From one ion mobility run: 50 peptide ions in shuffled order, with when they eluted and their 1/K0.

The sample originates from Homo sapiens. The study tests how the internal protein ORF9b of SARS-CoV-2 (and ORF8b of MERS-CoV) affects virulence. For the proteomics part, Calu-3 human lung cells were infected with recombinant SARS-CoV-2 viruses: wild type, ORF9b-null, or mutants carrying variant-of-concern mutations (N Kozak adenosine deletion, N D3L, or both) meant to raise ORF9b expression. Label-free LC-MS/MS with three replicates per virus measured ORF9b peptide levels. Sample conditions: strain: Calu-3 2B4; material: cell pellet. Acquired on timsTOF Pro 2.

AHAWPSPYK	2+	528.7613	17.7	0.830
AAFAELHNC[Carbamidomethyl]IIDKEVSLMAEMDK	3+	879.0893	47.3	1.022
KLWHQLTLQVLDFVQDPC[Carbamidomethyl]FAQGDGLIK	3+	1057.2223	51.8	1.102
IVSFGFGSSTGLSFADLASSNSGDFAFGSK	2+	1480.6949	53.6	1.422
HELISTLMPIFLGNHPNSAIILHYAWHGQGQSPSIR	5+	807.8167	48.5	1.007
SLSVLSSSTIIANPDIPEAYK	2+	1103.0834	46.1	1.247
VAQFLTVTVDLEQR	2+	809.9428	44.8	1.119
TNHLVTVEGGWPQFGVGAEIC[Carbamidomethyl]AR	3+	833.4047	43.7	0.963
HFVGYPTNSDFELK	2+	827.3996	34.6	1.073
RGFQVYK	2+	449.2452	13.0	0.791
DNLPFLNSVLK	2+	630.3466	48.5	0.905
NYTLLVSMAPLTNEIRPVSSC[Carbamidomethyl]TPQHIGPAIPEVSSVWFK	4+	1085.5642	52.4	1.223
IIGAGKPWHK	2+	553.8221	12.7	0.878
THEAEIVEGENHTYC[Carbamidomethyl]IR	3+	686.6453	22.5	0.955
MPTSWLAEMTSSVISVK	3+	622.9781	52.9	0.881
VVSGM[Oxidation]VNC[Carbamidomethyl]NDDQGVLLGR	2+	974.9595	30.7	1.126
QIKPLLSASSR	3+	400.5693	19.1	0.780
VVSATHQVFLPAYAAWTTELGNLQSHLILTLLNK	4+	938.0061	57.9	0.969
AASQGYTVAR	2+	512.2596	11.8	0.825
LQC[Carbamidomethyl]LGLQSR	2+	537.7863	25.1	0.857
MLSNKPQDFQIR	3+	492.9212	25.2	0.787
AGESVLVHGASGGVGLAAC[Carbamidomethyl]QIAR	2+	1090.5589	35.3	1.281
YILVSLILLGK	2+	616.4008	53.6	0.978
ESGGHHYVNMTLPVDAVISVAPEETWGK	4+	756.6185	46.2	1.042
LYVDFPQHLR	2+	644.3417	34.7	0.963
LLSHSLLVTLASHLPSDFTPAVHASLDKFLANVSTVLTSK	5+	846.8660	57.0	1.044
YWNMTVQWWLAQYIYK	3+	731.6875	56.3	0.938
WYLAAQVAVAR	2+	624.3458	38.9	0.941
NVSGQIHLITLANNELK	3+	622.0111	38.8	0.929
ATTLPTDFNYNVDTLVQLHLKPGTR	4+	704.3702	45.3	0.904
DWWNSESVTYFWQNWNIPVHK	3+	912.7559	54.3	0.963
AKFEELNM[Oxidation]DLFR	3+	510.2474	36.1	0.785
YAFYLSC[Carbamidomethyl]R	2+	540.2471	32.4	0.873
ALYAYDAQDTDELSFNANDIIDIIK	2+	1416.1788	54.3	1.432
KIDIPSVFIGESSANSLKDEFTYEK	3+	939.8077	45.0	1.095
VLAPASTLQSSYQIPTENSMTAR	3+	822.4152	40.5	0.976
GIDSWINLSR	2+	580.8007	41.7	0.896
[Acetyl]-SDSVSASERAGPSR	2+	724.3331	18.5	0.963
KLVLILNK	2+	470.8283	26.7	0.825
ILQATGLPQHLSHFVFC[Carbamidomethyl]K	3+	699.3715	40.4	0.957
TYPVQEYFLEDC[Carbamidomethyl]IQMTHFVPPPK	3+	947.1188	49.0	1.061
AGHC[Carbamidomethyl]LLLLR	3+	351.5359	27.7	0.701
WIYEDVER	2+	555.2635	31.6	0.891
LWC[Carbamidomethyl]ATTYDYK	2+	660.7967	30.8	0.946
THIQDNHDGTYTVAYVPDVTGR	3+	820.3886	31.2	0.946
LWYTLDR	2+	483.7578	35.3	0.842
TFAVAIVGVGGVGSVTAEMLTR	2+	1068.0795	52.2	1.232
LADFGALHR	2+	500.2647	23.9	0.853
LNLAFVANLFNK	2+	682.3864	52.3	0.995
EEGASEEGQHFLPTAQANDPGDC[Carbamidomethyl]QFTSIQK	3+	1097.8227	36.6	1.053